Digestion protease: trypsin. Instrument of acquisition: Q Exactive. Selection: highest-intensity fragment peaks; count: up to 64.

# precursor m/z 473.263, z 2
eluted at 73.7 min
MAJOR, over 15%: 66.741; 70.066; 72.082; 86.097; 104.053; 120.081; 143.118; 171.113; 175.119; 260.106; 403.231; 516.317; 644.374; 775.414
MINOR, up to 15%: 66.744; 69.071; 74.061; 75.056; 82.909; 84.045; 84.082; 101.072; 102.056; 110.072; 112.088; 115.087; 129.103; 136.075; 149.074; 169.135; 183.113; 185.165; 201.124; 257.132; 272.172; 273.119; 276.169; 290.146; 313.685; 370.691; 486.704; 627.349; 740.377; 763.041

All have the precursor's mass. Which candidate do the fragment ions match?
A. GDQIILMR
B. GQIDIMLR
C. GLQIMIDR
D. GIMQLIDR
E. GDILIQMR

D = GIMQLIDR.

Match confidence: 0.99
Fragment matches:
84.05 immonium Q-17
86.10 immonium L/I
101.07 immonium Q
104.05 immonium M
112.09 immonium R-17
143.12 a2
171.11 b2
175.12 y1
260.11 int MQ
273.12 y2-17
290.15 y2
313.69 y5-18^2
403.23 y3
516.32 y4
627.35 y5-17
644.37 y5
775.41 y6